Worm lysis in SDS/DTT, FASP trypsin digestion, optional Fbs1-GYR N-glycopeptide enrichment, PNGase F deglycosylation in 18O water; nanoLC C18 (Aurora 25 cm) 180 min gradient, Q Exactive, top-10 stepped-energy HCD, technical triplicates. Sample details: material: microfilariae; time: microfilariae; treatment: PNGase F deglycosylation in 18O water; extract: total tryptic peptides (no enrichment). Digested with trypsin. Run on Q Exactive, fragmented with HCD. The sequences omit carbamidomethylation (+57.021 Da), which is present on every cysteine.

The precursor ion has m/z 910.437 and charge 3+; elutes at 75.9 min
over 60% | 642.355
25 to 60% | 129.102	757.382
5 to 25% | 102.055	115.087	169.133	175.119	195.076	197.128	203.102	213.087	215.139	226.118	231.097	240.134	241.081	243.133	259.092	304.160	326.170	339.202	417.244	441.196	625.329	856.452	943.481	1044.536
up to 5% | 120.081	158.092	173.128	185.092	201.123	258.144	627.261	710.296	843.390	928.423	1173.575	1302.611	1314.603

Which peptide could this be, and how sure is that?
EKPVEDGETVTEIEETSVDPQLER - 98%

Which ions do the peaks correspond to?
a1: 102.055
y1-17: 158.092
int PV-28: 169.133
int TV-28: 173.128
y1: 175.119
int DP-28: 185.092
int PV: 197.128
int TV: 201.123
int ET-28: 203.102
int DP: 213.087
int EI-28: 215.139
int PQ: 226.118
int ET: 231.097
b2-18: 240.134
int EE-18: 241.081
int EI: 243.133
b2: 258.144
int EE: 259.092
y2: 304.160
int PVE: 326.170
int PQL: 339.202
y3: 417.244
int PVED: 441.196
y5-17: 625.329
int PVEDGE: 627.261
y5: 642.355
y6: 757.382
b15(2+): 843.390
y7: 856.452
b17-18(2+): 928.423
y8: 943.481
y9: 1044.536
y10: 1173.575
y11: 1302.611
b12: 1314.603